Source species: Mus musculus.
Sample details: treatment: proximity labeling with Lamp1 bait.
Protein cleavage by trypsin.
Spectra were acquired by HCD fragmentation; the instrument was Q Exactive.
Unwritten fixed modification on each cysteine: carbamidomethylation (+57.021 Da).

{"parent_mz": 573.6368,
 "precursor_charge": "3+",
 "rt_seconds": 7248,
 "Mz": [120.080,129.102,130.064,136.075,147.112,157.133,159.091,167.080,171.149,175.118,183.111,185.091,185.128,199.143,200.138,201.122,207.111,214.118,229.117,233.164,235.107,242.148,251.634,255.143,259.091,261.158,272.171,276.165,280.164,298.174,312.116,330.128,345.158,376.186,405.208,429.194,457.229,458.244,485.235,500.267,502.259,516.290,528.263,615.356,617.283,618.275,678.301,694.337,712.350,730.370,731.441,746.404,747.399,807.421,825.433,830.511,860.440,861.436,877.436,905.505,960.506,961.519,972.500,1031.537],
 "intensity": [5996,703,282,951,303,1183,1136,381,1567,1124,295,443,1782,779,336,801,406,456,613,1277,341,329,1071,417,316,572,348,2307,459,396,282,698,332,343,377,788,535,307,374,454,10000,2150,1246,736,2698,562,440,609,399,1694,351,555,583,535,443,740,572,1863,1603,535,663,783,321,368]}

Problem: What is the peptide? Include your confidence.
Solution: LAEDVVTFQTLPTQ[+0.9840]R (prob. 0.95)

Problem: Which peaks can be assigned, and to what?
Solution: 175.118 = y1; 405.208 = y3; 502.259 = y4; 251.634 = y4(2+); 185.128 = b2; 429.194 = b4; 528.263 = b5; 485.235 = y4-NH3; 157.133 = a2; 500.267 = a5; 120.080 = imm F

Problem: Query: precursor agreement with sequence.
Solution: The m/z calculates to 573.6368, so the error is -0.1 ppm.

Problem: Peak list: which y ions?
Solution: y1, y3 and y4.

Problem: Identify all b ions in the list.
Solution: b2, b4 and b5.